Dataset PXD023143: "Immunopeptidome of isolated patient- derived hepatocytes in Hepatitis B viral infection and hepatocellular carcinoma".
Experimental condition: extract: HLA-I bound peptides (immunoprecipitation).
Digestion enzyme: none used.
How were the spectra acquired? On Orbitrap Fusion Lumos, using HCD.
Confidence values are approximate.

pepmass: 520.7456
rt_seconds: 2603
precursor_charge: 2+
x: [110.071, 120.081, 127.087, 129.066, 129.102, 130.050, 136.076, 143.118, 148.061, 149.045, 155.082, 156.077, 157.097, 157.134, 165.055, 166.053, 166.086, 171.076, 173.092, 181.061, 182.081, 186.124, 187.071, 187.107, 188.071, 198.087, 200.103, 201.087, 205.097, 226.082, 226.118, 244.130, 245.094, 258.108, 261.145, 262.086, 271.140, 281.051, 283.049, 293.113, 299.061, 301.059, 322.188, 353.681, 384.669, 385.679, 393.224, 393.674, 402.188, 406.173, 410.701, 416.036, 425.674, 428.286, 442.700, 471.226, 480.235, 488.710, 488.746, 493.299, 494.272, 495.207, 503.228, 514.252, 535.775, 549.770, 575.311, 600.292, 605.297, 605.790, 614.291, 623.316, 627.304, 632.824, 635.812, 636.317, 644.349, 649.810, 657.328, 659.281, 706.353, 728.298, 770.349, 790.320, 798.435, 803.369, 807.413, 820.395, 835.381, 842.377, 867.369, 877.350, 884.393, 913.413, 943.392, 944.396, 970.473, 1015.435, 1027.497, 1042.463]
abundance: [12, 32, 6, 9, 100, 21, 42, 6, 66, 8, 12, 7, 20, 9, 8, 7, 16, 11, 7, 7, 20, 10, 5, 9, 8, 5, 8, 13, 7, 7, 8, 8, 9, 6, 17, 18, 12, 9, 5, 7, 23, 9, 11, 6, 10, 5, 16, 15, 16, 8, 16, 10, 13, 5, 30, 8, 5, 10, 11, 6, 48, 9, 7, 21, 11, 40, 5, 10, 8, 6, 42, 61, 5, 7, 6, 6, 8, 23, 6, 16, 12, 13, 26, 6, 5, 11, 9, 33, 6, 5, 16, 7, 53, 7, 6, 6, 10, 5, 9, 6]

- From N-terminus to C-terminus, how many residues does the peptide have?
  Peptide length = 9 residues.

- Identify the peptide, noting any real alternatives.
  GVNM(+15.99)ETARF
How sure: confident

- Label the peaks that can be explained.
  120.081: imm(F), 129.102: a2, 157.097: b2, 166.086: y1, 271.140: b3, 322.188: y2, 353.681: y6-64(2+), 385.679: y6(2+), 393.224: y3, 410.701: y7-64(2+), 442.700: y7(2+), 488.746: parent-64(2+), 494.272: y4, 623.316: y5, 706.353: y6-64, 770.349: y6, 820.395: y7-64, 867.369: y7-17, 884.393: y7

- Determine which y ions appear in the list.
  y1, y2, y3, y4, y5, y6 and y7.

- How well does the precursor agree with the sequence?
  The expected m/z is 520.7451, making the error +0.9 ppm.